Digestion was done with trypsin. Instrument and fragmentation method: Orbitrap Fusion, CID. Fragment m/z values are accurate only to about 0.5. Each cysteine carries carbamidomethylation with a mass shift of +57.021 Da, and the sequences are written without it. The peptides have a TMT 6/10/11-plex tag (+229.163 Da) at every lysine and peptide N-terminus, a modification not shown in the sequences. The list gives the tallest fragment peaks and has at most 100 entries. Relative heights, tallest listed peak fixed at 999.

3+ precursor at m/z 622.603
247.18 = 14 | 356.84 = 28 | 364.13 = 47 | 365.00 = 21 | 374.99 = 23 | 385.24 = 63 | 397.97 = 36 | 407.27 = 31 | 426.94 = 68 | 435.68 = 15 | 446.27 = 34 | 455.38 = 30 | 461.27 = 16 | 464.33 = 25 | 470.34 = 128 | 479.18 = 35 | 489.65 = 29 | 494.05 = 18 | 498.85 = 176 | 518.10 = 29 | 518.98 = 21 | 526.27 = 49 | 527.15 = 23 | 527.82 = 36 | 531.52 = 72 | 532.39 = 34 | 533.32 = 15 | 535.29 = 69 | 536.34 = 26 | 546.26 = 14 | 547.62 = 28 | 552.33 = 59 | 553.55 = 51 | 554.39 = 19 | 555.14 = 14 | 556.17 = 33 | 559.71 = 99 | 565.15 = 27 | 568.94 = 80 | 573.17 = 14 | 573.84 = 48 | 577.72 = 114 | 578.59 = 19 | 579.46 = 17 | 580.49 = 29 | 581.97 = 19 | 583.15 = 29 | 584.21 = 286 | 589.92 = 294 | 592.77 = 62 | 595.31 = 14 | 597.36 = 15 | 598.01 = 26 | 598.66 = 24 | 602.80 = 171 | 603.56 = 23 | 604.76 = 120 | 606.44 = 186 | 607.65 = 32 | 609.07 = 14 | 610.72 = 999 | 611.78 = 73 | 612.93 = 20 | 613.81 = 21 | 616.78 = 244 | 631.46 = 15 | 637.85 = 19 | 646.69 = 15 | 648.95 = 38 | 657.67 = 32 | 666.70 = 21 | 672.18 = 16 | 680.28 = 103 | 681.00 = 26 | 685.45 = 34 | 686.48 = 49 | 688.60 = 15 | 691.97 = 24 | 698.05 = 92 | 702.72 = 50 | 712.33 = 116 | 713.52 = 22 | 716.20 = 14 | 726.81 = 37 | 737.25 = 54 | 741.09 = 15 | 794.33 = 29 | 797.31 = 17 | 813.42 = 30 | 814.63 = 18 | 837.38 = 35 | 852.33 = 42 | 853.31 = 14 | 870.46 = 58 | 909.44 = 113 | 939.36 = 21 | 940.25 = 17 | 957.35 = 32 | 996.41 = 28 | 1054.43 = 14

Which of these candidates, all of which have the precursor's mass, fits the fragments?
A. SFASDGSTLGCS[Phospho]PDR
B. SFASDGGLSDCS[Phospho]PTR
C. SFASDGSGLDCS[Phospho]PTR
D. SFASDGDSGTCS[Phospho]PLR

Answer D: SFASDGDSGTCS[Phospho]PLR. Matching b and y ions: 8 for A, 7 for B, 7 for C and 18 for D.

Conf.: secure
Interpreted peaks: 385.24 is y3, 464.33 is b2, 470.34 is y8-H2O 2+, 479.18 is y8 2+, 498.85 is b8 2+, 552.33 is y4, 568.94 is b10-H2O 2+, 573.84 is y11-H3PO4 2+, 577.72 is b10 2+, 589.92 is precursor-H3PO4 3+, 616.78 is precursor-H2O 3+, 712.33 is y5, 713.52 is y5 iso1, 794.33 is b6, 813.42 is y6, 870.46 is y7, 909.44 is b7, 957.35 is y8, 996.41 is b8